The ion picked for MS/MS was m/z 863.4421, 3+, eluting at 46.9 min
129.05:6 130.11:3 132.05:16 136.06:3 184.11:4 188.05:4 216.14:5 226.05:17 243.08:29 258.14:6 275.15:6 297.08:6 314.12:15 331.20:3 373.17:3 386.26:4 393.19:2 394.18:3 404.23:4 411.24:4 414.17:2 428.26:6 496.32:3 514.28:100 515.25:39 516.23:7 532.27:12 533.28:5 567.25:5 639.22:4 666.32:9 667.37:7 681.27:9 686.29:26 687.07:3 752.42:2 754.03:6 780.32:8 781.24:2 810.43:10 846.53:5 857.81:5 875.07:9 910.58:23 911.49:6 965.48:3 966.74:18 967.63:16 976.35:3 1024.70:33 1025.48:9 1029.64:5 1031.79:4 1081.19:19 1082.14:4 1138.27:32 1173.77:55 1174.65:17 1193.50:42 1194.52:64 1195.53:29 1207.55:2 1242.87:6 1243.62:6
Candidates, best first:
#1 NQANLDIAEIRQQQSVVNYEQK: 0.85
#2 NQANLDLAEIRQQQSVVNYEQK: 0.10
Leucine and isoleucine cannot be told apart here.
PTMs: none
Chemical formula: C109H178N34O39
Calculated mass: 2587.2990 Da
Precursor mass error: +2.1 ppm
Matched intensity: 40%
Bonds covered: 13 of 21
Observed mass: 2587.304 Da
Residues the ladder does not order: N1-Q2, D6-I7, R11-V16, Q21-K22
Identified fragments, assuming the first:
1173.77 → y(20)++
1024.70 → y(17)++
1138.27 → y(19)++
243.08 → b(2)+
910.58 → y(15)++
1081.19 → y(18)++
226.05 → b(2)-NH3+
314.12 → b(3)+
810.43 → y(13)++
875.07 → y(14)++
681.27 → y(5)+
780.32 → y(6)+
297.08 → b(3)-NH3+
129.05 → y(1)-H2O+
754.03 → y(12)++
428.26 → b(4)+
275.15 → y(2)+
258.14 → y(2)-NH3+
846.53 → b(15)-H2O++
567.25 → y(4)+
411.24 → b(4)-NH3+
386.26 → y(3)-H2O+
639.22 → b(6)-NH3+
404.23 → y(3)+
136.06 → Y immonium
781.24 → y(6)+ M+1
752.42 → b(7)-NH3+

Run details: Digestion was done with trypsin. The peptide ions were fragmented by HCD; the mass spectrometer was Orbitrap Fusion. The fragment scans are low resolution (about ±0.5 m/z).